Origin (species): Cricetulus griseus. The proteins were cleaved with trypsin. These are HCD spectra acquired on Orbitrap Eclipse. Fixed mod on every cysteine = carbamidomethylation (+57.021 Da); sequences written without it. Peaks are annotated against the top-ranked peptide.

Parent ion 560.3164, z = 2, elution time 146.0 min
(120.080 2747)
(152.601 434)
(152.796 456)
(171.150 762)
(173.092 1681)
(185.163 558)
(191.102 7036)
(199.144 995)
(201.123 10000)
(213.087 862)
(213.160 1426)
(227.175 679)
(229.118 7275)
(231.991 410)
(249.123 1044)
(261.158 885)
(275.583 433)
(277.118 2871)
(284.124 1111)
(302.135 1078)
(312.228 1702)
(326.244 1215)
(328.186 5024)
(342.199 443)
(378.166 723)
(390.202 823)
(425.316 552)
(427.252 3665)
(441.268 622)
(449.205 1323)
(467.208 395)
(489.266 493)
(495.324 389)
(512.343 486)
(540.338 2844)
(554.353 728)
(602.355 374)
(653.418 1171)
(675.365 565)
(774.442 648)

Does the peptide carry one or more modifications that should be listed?
None.

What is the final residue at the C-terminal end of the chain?
Alanine (A)

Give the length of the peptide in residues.
It has 10 residues.

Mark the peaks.
191.102 (y2 +TA), 467.208 (y4 +FE), 229.118 (b2 +DL), 328.186 (b3 +V), 427.252 (b4 +V), 540.338 (b5 +L), 653.418 (b6 +L), 173.092 (y2-H2O), 302.135 (y3-H2O), 449.205 (y4-H2O), 675.365 (y6-H2O), 774.442 (y7-H2O), 201.123 (a2), 512.343 (a5), 171.150 (internal VV-CO), 185.163 (internal LV-CO), 199.144 (internal VV), 213.160 (internal LV), 227.175 (internal LL), 249.123 (internal FE-CO), 261.158 (internal LF), 277.118 (internal FE), 312.228 (internal LVV), 326.244 (internal VLL), 378.166 (internal FET), 390.202 (internal LFE), 120.080 (immonium F)

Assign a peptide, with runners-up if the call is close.
1. DLVVLLFETA (secure, 99%)

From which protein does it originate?
Heat shock protein 90 alpha (cytosolic), class B member 1 (LOC100754792, A0A8C2MUK8), residues 653 to 662; the same sequence is also encoded elsewhere (other genes: 4).

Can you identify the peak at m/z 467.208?
The peak at m/z 467.208 is assigned to y4, which represents the last 4 residues (FETA), charge 1+.

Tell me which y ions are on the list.
y2 and y4.